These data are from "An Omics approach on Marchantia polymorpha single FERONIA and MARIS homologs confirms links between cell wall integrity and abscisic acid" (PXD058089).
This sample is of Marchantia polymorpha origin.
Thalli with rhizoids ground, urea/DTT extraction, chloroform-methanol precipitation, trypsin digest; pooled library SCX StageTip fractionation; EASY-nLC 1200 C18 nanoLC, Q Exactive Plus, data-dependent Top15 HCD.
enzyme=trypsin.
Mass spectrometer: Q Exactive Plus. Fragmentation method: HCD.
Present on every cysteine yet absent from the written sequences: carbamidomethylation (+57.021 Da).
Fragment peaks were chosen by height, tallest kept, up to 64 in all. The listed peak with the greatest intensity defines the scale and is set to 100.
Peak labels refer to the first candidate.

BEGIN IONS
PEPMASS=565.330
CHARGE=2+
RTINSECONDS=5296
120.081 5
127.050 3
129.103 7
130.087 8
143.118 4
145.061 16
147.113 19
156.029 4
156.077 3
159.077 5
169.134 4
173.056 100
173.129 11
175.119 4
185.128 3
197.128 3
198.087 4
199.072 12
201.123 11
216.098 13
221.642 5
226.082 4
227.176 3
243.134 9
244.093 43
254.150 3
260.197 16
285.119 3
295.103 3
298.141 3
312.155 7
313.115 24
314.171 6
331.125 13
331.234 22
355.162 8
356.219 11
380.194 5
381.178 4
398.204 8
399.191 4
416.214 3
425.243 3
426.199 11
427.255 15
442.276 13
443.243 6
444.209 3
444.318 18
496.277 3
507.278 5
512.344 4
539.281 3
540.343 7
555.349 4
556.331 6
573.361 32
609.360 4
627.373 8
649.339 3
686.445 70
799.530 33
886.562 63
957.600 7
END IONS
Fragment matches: y1-H2O 129.103 | y1-NH3 130.087 | a2 145.061 | y1 147.113 | int AS 159.077 | b2 173.056 | int SL-CO 173.129 | int IA 185.128 | int SL 201.123 | a3 216.098 | b3-H2O 226.082 | int LL 227.176 | int LE 243.134 | b3 244.093 | y2 260.197 | b4-H2O 313.115 | int EIA 314.171 | b4 331.125 | y3 331.234 | int LLE 356.219 | a5 416.214 | b5-H2O 426.199 | int LEIA 427.255 | b5 444.209 | y4 444.318 | b6-H2O 539.281 | y5-H2O 555.349 | y5 573.361 | y6 686.445 | y7 799.530 | y8 886.562 | y9 957.600
Sequences that fit:
1. DGASLLEIALK (prob. 99%)
Chemical formula: C50H88N12O17 | Share of listed intensity explained: 79% | Bond coverage: 9 of 10 | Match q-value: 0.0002 | Source protein: Uncharacterized protein (AXG93_2675s1350, A0A176VQX4) | Position in protein: 300-310 | Organism: Marchantia polymorpha | Observed mass: 1128.645 Da | Stretches of unproven order: D1-G2